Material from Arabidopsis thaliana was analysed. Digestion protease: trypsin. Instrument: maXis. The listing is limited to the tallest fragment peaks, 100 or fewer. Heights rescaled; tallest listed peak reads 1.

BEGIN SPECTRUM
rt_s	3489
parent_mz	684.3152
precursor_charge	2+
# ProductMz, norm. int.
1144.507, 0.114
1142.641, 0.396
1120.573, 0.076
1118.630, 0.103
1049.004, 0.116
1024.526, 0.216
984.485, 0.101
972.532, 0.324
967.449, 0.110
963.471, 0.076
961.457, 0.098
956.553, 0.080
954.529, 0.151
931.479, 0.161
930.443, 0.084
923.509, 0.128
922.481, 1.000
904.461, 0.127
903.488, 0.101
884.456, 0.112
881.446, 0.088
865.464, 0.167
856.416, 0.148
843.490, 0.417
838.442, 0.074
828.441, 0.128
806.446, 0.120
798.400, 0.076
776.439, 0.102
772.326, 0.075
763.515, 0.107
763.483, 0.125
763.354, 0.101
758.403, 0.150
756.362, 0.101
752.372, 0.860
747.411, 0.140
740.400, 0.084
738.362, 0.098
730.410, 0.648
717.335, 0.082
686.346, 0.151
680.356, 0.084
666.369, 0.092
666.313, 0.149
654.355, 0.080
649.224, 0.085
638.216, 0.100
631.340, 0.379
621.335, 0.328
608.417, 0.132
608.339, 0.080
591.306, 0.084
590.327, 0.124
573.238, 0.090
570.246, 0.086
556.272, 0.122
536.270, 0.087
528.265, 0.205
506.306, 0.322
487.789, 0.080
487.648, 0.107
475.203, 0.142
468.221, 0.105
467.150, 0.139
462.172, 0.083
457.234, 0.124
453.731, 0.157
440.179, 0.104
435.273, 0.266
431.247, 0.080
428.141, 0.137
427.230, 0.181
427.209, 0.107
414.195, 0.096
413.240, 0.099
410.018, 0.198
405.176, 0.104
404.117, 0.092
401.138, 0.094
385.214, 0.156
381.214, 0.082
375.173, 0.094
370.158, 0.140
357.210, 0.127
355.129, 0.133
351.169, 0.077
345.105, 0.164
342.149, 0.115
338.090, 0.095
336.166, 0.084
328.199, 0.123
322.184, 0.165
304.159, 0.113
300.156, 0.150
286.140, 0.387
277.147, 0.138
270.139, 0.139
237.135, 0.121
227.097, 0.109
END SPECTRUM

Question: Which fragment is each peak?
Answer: 322.184 -> y2+ | 435.273 -> y3+ | 506.306 -> y4+ | 621.335 -> y5+ | 752.372 -> y6+ | 865.464 -> y7+ | 922.481 -> y8+ | 345.105 -> b4+ | 904.461 -> y8-H2O+ | 428.141 -> b5-H2O+ | 300.156 -> int DAI

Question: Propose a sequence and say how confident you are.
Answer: GDDGTGLMDAIFR
Confidence: almost certain

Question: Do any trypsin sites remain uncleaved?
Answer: No site was missed.

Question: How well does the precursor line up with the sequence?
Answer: -2.1 ppm, based on a calculated m/z of 684.3166.